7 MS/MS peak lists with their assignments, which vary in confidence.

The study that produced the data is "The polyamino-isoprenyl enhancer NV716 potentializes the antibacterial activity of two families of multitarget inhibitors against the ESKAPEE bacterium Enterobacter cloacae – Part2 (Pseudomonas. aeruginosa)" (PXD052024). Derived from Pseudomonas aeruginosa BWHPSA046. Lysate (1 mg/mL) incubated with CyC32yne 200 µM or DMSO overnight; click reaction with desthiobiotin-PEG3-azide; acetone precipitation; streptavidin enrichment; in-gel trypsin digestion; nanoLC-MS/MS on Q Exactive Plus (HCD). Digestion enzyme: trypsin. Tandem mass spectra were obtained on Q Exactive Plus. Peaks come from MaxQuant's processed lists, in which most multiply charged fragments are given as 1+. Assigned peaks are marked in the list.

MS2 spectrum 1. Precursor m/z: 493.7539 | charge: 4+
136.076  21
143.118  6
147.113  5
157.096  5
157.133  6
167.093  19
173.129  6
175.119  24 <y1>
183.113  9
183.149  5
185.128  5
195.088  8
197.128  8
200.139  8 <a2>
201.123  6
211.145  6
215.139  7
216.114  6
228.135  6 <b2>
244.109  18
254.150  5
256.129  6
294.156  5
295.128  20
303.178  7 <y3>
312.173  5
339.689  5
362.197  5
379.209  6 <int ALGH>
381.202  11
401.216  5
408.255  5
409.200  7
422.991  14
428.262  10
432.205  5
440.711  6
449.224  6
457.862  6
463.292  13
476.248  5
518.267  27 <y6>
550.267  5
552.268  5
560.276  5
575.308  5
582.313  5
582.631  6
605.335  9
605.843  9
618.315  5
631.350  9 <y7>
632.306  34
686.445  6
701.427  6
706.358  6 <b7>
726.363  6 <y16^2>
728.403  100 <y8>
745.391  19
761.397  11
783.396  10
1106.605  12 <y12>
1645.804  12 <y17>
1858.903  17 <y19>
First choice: LNVH[+57.0215]GGAC[+57.0215]ALGHPIGASGAR
How sure: 0.50
Other possibilities: LNVHGGAC[+57.0215]ALGH[+57.0215]PIGASGAR (0.20); anything else (0.30)
The fragments leave the site open.

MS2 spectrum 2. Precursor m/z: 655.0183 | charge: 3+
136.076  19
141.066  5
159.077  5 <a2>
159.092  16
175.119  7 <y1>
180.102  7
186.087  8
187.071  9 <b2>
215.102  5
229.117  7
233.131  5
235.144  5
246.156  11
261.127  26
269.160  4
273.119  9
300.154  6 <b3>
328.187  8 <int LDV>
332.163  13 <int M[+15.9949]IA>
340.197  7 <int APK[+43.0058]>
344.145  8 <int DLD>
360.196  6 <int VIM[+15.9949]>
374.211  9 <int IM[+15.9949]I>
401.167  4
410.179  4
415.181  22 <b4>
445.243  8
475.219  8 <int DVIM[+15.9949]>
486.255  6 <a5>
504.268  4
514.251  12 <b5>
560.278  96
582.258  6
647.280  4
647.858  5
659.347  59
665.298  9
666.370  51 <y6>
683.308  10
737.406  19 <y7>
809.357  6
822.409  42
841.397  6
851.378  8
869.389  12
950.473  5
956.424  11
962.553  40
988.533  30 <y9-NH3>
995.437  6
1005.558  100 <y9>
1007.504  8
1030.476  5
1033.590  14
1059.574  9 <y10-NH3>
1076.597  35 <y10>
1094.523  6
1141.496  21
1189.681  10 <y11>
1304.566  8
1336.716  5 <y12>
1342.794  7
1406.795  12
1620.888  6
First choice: ADLDVIM[+15.9949]IAPK[+43.0058]APGHTVR
How sure: 0.90
Calculated mass: 1962.0357 Da | Residues whose order the peaks leave open: A1-D2, P10-K11, P13-V17

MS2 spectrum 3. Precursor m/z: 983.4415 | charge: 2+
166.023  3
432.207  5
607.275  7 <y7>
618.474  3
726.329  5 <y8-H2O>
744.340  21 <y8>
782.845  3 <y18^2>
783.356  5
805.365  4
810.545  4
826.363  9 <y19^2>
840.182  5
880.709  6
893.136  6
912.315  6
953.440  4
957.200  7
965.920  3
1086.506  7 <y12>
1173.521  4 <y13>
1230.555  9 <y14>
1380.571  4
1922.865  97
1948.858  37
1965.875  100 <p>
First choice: GGSISGGGYGSGGGK[+43.0058]HSSGGGSR
How sure: 0.35
Other possibilities: anything else (0.65)

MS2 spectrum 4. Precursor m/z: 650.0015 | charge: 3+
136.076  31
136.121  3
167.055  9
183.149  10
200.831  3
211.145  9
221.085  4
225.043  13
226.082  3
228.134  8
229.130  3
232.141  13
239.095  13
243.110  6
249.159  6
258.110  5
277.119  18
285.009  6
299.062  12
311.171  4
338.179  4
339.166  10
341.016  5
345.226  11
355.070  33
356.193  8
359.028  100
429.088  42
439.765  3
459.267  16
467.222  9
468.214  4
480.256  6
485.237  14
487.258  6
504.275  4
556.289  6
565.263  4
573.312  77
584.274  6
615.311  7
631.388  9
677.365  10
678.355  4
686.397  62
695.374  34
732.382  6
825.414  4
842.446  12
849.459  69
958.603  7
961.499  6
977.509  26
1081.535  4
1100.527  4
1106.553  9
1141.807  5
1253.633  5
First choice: unidentified

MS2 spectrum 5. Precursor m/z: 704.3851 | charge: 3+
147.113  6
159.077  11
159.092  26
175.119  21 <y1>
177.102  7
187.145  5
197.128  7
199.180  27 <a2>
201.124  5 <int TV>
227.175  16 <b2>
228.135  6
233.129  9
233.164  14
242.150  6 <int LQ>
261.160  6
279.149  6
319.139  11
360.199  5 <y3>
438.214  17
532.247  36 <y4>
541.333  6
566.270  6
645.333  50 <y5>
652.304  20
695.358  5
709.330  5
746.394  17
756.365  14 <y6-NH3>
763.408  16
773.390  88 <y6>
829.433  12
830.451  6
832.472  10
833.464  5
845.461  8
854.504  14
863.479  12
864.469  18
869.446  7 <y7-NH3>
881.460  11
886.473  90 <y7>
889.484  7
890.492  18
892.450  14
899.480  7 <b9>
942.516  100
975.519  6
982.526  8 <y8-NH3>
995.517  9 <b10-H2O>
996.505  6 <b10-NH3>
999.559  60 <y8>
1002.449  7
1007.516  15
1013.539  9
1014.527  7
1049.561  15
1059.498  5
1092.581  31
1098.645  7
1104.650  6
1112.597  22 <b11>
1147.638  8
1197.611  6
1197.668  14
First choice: ILTATVDNANVLLQID[+57.0215]NAR
How sure: 0.90
Calculated mass: 2110.1382 Da | Residues whose order the peaks leave open: T3-A9, N10-V11, N17-A18

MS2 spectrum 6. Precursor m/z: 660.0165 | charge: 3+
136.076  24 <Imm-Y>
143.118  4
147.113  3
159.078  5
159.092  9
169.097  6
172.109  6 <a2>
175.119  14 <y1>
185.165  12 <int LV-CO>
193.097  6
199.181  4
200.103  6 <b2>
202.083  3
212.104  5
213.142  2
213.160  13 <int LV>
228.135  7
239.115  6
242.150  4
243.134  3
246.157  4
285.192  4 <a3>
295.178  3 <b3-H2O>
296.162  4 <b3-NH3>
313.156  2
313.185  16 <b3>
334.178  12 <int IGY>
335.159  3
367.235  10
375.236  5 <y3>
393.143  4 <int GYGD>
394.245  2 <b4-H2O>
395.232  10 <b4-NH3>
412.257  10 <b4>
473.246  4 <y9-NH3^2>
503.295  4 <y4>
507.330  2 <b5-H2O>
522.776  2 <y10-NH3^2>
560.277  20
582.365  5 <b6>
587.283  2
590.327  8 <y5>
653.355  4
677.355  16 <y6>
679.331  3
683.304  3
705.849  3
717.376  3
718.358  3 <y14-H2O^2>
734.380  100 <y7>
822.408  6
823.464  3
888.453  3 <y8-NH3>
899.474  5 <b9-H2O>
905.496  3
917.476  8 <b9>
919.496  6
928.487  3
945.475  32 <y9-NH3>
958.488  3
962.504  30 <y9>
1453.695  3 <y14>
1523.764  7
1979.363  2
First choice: QALVIGYGDVGK[+43.0058]GSSQSLR
How sure: 0.90
Calculated mass: 1977.0280 Da | Residues whose order the peaks leave open: Q1-A2, Y7-D9, G11-K12, S17-L18

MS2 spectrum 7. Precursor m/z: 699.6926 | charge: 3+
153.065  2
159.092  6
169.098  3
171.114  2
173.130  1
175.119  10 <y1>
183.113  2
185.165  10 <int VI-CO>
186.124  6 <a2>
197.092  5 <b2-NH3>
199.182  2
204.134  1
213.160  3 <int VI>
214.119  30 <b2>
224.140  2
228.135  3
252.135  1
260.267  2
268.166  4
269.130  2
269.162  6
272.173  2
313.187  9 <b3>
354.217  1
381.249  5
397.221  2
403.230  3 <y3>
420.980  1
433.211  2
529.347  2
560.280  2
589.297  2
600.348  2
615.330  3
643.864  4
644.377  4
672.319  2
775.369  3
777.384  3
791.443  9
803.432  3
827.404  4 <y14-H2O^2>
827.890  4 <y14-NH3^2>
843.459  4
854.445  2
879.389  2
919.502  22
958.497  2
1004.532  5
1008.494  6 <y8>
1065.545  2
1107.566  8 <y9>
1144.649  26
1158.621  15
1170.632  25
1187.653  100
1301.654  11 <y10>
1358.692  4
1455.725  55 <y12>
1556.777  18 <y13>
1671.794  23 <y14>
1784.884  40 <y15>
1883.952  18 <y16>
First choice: VNVIDTPGH[+57.0215]VDFTIEVER
How sure: 0.55
Other possibilities: VNVIDTPGHVDFTIE[+57.0215]VER (0.15); anything else (0.30)
The fragments leave the site open.